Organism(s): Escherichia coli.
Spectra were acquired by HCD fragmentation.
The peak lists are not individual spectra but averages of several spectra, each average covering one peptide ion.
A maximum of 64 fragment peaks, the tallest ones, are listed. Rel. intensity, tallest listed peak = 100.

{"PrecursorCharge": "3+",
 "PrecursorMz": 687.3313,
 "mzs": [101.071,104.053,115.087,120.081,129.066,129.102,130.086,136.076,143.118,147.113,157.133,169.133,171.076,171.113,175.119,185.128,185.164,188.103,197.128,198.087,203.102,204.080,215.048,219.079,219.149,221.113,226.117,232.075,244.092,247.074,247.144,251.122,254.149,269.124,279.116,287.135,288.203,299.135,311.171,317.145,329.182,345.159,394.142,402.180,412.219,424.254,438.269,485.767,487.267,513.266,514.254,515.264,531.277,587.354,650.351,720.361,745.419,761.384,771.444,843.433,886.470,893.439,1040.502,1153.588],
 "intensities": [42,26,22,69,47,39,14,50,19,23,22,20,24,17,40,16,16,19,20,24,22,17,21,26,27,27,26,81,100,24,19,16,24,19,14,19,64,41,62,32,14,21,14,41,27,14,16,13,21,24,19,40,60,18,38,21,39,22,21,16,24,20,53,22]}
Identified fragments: y_1 at 147.113 | y_3 at 438.269 | y_5 at 650.351 | y_7 at 893.439 | y_8 at 1040.502 | y_9 at 1153.588 | y_13++ at 720.361 | y_15++ at 843.433 | b_2 at 129.066 | b_3 at 244.092 | y_1-H2O at 129.102 | y_1-NH3 at 130.086 | y_6-NH3 at 761.384 | a_2 at 101.071 | internal-AGSA at 287.135 | internal-GSAI at 329.182 | internal-DMF at 394.142 | immonium M at 104.053 | immonium F at 120.081 | immonium Y at 136.076
Match: GADMFVAGSAIFDQPDYKK
Certainty: secure
Modifications: none
Elemental formula: C93H138N22O29S
Calculated mass: 2058.9721 Da
Intensity explained: 36%
Bond coverage: 10 of 18
Organism: Escherichia coli
Stretches of unproven order: G1-A2, F5-V6, A7-A10, D13-Q14, P15-D16, Y17-K18